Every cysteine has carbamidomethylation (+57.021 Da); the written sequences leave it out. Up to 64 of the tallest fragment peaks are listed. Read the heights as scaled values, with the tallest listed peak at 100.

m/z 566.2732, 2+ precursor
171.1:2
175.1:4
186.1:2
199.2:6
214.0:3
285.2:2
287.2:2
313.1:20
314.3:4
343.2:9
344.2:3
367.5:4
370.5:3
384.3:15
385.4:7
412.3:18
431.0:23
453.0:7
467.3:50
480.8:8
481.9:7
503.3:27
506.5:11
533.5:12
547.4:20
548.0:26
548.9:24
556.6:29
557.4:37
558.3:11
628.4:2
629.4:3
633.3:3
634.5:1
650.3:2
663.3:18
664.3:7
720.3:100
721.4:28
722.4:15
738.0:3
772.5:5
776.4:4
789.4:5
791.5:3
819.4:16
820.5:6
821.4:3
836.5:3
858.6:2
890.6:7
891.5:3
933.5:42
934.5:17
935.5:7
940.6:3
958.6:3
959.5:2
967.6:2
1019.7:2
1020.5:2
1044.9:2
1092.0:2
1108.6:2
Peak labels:
ion	m/z
y(6)	720.3
y(8)^2	467.3
y(8)	933.5
precursor-H2O^2	557.4
y(6)+i	721.4
y(4)	503.3
b(3)	313.1
y(5)	663.3
b(4)	412.3
y(8)+i	934.5
y(7)	819.4
a(4)	384.3
y(3)	343.2
y(5)+i	664.3
b(2)	199.2
y(7)+i	820.5
b(7)	789.4
b(7)-NH3	772.5
y(1)	175.1
b(6)	629.4
a(3)	285.2
Proposed peptide: VVNVGCCPAR (0.99)
PTMs: only the fixed ones; Molecular formula: C45H78N16O14S2; Monoisotopic mass: 1130.5325 Da; Mass error: -0.6 ppm; Share of listed intensity explained: 60%; Bonds covered: 7 of 9; Precursor neutral mass: 1130.532 Da; Residues whose order the peaks leave open: P8-A9

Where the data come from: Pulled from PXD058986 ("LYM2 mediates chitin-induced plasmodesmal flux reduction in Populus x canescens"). Organism(s): Populus tremula x Populus alba. The sample: strain: INRA 717-1B4; material: leaf; extract: chitin bead affinity pull-down, SDS-PAGE gel slice in-gel tryptic digest. Digest: trypsin. Instrument used: LTQ Orbitrap Velos. Fragment m/z values are accurate only to about 0.5.